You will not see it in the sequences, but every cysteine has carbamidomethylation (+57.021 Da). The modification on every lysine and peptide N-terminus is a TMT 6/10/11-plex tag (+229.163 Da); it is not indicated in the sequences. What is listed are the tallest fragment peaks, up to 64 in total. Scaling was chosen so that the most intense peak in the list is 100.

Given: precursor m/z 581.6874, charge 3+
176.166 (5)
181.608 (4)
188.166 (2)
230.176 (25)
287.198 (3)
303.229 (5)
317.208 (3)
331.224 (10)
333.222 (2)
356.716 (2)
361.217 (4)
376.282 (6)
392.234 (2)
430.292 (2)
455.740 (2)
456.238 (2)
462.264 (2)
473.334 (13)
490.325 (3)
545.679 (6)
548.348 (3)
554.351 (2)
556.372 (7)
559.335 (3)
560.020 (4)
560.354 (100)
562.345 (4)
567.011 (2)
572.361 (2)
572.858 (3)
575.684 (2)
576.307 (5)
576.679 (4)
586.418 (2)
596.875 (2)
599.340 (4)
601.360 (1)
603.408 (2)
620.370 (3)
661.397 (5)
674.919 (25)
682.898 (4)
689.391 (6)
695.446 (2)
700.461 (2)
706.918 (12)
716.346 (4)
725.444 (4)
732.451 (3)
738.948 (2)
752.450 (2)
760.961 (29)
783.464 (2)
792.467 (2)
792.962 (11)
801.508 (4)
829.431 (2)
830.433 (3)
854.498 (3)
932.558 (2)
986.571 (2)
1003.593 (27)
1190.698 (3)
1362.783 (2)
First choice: TPGNIAAIRPM[Oxidation]K (0.90)
Chemical formula: C71[13C]8H137N19[15N]2O20S; Monoisotopic mass: 1742.0279 Da; Share of listed intensity explained: 44%; Backbone bonds with an ion: 6 of 11; Species: Escherichia coli
Ion assignments: 303.229 a1, 331.224 b1, 376.282 y1, 556.372 y3-64, 560.354 prec-64^3+, 562.345 b9^2+, 572.858 y8^2+, 575.684 prec-18^3+, 599.340 b4, 620.370 y3, 674.919 y11-64^2+, 706.918 y11^2+, 783.464 b6, 854.498 b7

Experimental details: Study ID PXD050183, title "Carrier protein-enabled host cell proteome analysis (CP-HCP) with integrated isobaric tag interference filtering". The sample originates from Escherichia coli. The sample: strain: DH5-alpha; material: cell lysate digest; medium: LB broth. The sample was digested using trypsin. The instrument was Orbitrap Fusion, and the fragmentation method was HCD.